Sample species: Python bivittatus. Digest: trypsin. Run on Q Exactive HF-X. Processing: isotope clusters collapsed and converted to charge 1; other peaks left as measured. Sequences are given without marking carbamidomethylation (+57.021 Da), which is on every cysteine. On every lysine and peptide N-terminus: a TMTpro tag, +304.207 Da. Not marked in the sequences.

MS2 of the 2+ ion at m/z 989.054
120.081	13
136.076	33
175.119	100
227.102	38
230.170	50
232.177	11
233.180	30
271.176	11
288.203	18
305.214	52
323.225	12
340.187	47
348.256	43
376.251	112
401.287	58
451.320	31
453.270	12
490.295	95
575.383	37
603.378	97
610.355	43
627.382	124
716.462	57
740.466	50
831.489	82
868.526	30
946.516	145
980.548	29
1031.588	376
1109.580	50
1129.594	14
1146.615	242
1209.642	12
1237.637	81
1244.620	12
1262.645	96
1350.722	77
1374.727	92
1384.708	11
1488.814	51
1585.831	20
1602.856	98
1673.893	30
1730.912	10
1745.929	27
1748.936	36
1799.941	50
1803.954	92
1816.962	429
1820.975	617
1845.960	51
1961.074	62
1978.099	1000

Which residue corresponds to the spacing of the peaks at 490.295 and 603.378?
Observed difference: 113.083. Matching residue: leucine or isoleucine (L/I). Residue mass: 113.084.

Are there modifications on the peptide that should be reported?
The answer is no.

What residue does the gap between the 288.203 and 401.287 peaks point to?
A residue mass of 113.084, that of leucine or isoleucine (L/I), matches the observed gap of 113.084.

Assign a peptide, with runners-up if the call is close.
ANLLDDYQLPEILR
Assignment confidence: near certain, 99%

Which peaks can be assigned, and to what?
- y1, 175.119
- y2, 288.203
- y3, 401.287
- y5, 627.382
- y6, 740.466
- y7, 868.526
- y8, 1031.588
- y9, 1146.615
- y11, 1374.727
- b1, 376.251
- b2, 490.295
- b3, 603.378
- b4, 716.462
- b5, 831.489
- b6, 946.516
- b7, 1109.580
- b8, 1237.637
- b9, 1350.722
- y2-NH3, 271.176
- y5-NH3, 610.355
- y9-NH3, 1129.594
- y10-NH3, 1244.620
- a1, 348.256
- a3, 575.383
- a8, 1209.642
- precursor-NH3^2+, 980.548
- int PE, 227.102
- int LPE, 340.187
- int LPEI, 453.270
- imm. Y, 136.076
- cleaved tag, 305.214

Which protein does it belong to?
ATP-dependent DNA/RNA helicase DHX36 (DHX36, A0A9F2R163), residues 605 to 618.

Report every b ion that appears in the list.
b1, b2, b3, b4, b5, b6, b7, b8 and b9.

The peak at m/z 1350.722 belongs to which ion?
The ion b9 gives the peak at m/z 1350.722; it corresponds to the first 9 residues (ANLLDDYQL), charge 1+.

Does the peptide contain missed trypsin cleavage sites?
It has none.